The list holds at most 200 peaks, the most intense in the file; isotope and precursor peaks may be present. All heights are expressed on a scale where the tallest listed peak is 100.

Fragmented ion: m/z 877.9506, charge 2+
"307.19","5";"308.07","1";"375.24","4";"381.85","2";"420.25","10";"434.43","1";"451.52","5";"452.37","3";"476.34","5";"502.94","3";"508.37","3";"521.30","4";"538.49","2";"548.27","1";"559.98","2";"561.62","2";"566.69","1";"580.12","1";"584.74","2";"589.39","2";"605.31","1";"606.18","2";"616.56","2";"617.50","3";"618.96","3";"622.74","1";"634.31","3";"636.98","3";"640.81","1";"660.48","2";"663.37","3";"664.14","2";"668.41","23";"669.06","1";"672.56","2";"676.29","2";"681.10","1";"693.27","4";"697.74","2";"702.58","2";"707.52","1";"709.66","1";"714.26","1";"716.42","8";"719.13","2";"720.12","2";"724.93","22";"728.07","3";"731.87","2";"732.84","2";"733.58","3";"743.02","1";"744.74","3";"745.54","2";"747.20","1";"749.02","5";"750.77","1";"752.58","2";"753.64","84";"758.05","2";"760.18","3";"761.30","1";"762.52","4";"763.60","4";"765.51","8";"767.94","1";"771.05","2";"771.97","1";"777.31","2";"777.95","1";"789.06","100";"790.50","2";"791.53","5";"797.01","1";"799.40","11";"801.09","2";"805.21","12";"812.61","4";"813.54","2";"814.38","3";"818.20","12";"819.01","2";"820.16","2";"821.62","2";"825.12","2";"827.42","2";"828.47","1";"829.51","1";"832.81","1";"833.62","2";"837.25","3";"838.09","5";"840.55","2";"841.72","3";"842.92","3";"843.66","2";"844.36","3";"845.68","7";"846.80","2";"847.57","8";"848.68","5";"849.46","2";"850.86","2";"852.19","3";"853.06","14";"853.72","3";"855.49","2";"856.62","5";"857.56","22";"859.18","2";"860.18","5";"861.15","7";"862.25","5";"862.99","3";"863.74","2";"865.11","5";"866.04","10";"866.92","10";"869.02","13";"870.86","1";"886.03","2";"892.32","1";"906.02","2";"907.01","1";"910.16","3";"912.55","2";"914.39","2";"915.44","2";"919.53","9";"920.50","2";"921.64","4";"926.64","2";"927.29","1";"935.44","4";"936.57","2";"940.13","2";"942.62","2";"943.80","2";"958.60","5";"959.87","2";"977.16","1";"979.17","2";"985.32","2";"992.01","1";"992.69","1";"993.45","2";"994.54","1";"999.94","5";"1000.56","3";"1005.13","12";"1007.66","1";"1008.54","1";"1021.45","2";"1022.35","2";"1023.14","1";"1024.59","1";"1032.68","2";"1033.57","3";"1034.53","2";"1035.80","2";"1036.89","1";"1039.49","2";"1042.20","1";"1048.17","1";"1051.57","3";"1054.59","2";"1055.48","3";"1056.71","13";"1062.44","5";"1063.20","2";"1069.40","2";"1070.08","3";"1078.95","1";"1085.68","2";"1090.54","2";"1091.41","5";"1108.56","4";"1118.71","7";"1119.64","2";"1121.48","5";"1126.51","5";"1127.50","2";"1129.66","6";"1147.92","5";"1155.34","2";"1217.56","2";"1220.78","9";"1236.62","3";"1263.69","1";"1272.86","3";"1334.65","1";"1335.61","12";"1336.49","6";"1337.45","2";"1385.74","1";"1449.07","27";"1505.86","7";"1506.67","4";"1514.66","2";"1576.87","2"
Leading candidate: [TMTpro]-QALVEFEDVLGAC[Carbamidomethyl] (90%)
Molecular formula: C71[13C]7H124N16[15N]2O25S
Monoisotopic mass: 1753.8881 Da
Mass error: -0.8 ppm
Matched intensity: 14%
Cleavages seen: 9 of 12
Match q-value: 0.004
Protein's organism: Homo sapiens
Precursor neutral mass: 1753.887 Da
Cleavage: one end was not made by the enzyme
What each peak is: 307.19 [y3], 420.25 [y4], 634.31 [y6], 1039.49 [y9], 617.50 [b3], 716.42 [b4], 845.68 [b5], 1236.62 [b8], 1335.61 [b9], 1449.07 [b10], 1505.86 [b11], 1576.87 [b12], 476.34 [a2], 589.39 [a3], 869.02 [parent-H2O++], 846.80 [b5 isotope], 1336.49 [b9 isotope], 1506.67 [b11 isotope]

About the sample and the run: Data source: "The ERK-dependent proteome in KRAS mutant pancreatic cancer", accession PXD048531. The sample material stems from Homo sapiens. Experimental condition: material: cultured cells; health: pancreatic ductal adenocarcinoma (KRAS mutant); extract: total peptides (global proteome); multiplexed conditions: SCH772984 1 uM vs vehicle (DMSO), 1 h and 24 h; fraction: 15. The proteins underwent trypsin digestion. Instrument = Orbitrap Fusion Lumos; fragmentation = CID. The fragment scans are low resolution (about ±0.5 m/z).